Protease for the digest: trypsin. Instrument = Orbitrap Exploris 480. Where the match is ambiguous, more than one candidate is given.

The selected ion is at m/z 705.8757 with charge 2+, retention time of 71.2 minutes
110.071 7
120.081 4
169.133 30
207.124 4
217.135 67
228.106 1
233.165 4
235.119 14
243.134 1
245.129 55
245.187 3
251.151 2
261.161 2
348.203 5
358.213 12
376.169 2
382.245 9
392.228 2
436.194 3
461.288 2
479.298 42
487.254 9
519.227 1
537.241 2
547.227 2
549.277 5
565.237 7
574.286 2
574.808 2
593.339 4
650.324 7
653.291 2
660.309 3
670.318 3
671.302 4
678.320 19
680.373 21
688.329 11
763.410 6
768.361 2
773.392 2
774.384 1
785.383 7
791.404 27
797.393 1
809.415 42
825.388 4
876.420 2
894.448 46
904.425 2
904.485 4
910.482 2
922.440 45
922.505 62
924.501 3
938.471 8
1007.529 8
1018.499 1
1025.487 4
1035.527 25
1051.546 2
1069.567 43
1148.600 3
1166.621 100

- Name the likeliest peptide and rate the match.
  LMPFIESNPHLL
Match probability: 0.99
Other candidates: none found

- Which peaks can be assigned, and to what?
  110.071  Imm-H
120.081  Imm-F
207.124  int. PH-CO
217.135  a2+
233.165  int. FI-CO
235.119  int. PH
243.134  int. IE
245.129  b2+
245.187  y2+
251.151  int. HL
261.161  int. FI
348.203  int. PHL
358.213  int. PFI
376.169  int. MPF
382.245  y3+
436.194  int. SNPH
461.288  y4-H2O+
479.298  y4+
487.254  int. PFIE
574.286  int. PFIES
574.808  y10-H2O++
593.339  y5+
680.373  y6+
688.329  int. PFIESN
791.404  y7-H2O+
809.415  y7+
904.485  y8-H2O+
922.505  y8+
1069.567  y9+
1148.600  y10-H2O+
1166.621  y10+